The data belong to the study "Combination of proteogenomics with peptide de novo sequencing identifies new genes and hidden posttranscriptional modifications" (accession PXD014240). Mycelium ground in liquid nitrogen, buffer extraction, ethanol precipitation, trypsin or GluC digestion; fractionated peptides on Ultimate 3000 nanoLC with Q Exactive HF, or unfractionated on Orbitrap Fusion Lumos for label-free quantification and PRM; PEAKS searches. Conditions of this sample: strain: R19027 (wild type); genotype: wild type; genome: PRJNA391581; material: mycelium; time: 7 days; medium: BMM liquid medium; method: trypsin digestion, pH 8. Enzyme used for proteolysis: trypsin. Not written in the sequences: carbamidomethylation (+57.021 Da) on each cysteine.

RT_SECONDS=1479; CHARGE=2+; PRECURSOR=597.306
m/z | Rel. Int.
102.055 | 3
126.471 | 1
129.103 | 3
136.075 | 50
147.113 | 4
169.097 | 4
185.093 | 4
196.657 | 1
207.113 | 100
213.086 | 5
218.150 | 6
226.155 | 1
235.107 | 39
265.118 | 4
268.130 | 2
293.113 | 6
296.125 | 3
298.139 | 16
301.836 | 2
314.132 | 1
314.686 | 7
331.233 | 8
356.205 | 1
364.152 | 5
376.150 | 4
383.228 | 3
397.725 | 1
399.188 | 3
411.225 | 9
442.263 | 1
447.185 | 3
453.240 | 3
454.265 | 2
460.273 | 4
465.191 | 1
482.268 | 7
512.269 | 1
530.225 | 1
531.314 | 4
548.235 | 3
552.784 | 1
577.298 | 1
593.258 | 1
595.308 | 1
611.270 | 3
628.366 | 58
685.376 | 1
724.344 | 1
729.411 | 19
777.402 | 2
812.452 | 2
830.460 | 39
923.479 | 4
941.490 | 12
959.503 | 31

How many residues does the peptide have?
11 residues in total.

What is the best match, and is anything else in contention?
AYETTPAEIAK (confidence 99%)

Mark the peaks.
| m/z | ion |
|---|---|
| 207.113 | a2 |
| 628.366 | y6 |
| 136.075 | Y immonium |
| 830.460 | y8 |
| 235.107 | b2 |
| 959.503 | y9 |
| 729.411 | y7 |
| 298.139 | internal-PAE |
| 941.490 | y9-H2O |
| 411.225 | internal-PAEI |
| 331.233 | y3 |
| 314.686 | y6++ |
| 293.113 | internal-YE |
| 218.150 | y2 |
| 364.152 | b3 |
| 531.314 | y5 |
| 147.113 | y1 |
| 460.273 | y4 |
| 265.118 | internal-YE-CO |
| 169.097 | internal-PA |
| 399.188 | internal-TPAE |
| 102.055 | E immonium |
| 129.103 | y1-H2O |
| 548.235 | b5-H2O |
| 447.185 | b4-H2O |
| 812.452 | y8-H2O |
| 356.205 | y7-H2O++ |
| 442.263 | y4-H2O |
| 552.784 | y10-H2O++ |

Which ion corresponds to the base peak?
The identity of the m/z 207.113 peak is a2: the first 2 residues (AY), charge 1+, minus CO.

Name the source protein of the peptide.
threonine--tRNA ligase (SMACR_03505, A0A8S8ZFC1), residues 93 to 103.

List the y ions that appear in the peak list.
y1, y2, y3, y4, y5, y6, y7, y8 and y9.